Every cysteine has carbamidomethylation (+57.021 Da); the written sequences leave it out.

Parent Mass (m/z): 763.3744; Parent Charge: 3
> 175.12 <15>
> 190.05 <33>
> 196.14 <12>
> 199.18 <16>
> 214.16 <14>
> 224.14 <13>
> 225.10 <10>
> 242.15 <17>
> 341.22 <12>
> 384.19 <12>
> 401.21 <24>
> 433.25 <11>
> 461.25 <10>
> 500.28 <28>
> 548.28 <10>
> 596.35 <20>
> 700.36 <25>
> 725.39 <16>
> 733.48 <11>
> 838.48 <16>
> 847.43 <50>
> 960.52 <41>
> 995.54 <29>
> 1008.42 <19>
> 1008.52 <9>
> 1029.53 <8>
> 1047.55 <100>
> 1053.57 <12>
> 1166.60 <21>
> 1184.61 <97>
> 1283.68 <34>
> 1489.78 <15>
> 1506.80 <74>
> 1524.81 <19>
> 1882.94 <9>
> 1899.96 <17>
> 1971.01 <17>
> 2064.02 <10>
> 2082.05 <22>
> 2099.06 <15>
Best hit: (ac)-M(ox)QASDRFNINSQLEHLQAK [90%]
Modifications: acetylation on the N-terminus and oxidation on M1
Elemental formula: C96H154N30O33S
Theoretical neutral mass: 2287.1015 Da
Backbone bonds with an ion: 8 of 18
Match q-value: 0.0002
Source protein: Splicing factor subunit (LOC112277231, A9TEU1)
Position in protein: 1-19
Order not shown by the fragments: S4-N8, I9-N10, S11-Q12, H15-K19
Identified fragments:
  190.05 b1
  596.35 y5
  725.39 y6
  838.48 y7
  1008.42 b8
  1053.57 y9
  1882.94 y16-NH3
  1899.96 y16
  1971.01 y17
  2082.05 y18-NH3
  2099.06 y18
Probable second peptide in the scan: QLVHSLFAEVPER [z=2] - y1 175.12, b2 242.15, b3 341.22, y3 401.21, y4 500.28, y6 700.36, y7 847.43, y8 960.52, y9 1047.55, y10 1184.61, y11 1283.68

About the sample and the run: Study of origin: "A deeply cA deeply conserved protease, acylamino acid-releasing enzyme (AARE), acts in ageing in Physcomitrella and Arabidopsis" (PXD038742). Recorded for this sample: organism: Physcomitrella patens. Protein cleavage by trypsin. Run on Q Exactive.